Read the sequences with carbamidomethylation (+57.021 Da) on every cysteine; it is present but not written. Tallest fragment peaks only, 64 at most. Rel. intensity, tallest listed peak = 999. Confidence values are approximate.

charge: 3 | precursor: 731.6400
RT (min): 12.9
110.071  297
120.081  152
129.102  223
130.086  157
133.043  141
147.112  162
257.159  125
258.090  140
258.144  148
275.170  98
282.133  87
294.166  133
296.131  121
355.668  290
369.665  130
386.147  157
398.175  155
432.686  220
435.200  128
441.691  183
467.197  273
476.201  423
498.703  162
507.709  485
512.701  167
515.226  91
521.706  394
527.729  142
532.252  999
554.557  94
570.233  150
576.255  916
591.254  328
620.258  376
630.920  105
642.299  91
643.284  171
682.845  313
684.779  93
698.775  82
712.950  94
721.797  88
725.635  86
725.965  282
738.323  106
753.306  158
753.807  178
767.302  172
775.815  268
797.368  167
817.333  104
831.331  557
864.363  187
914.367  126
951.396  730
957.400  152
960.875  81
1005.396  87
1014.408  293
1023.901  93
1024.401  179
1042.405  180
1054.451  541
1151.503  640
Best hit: HRCHFGSCPPCHQPCQK
Confidence in the match: high, 99%
Calculated mass: 2191.9033 Da
Precursor error: -2.3 ppm
Intensity explained: 70%
Bonds covered: 14 of 16
Protein match: NF-X1-type zinc finger protein NFXL1 (NFXL1, Q6ZNB6)
Measured neutral mass: 2191.898 Da
Stretches of unproven order: H1-R2, C3-H4
Assigned peaks:
mz,ion
147.112,y1
275.170,y2
435.200,y3
532.252,y4
797.368,y6
957.400,y7
1054.451,y8
527.729,y8²⁺
1151.503,y9
576.255,y9²⁺
294.166,b2
591.254,b4
296.131,b4²⁺
738.323,b5
369.665,b5²⁺
398.175,b6²⁺
441.691,b7²⁺
1042.405,b8
521.706,b8²⁺
570.233,b9²⁺
698.775,b11²⁺
767.302,b12²⁺
831.331,b13²⁺
1023.901,b16²⁺
129.102,y1-H2O
130.086,y1-NH3
257.159,y2-H2O
258.144,y2-NH3
515.226,y4-NH3
643.284,y5-NH3
864.363,b7-H2O
432.686,b7-H2O²⁺
1024.401,b8-H2O
512.701,b8-H2O²⁺
1014.408,a8
725.635,precursor-H2O³⁺
725.965,precursor-NH3³⁺
258.090,CP internal
386.147,QPC internal
620.258,PPCHQ internal
110.071,H immonium
120.081,F immonium
133.043,C(cam) immonium

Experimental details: Sample: Homo sapiens. Experimental condition: strain: HEK293; material: cells; method: SILAC labelling; fraction: 04. The protease here was trypsin. Note that fragmentation was by HCD.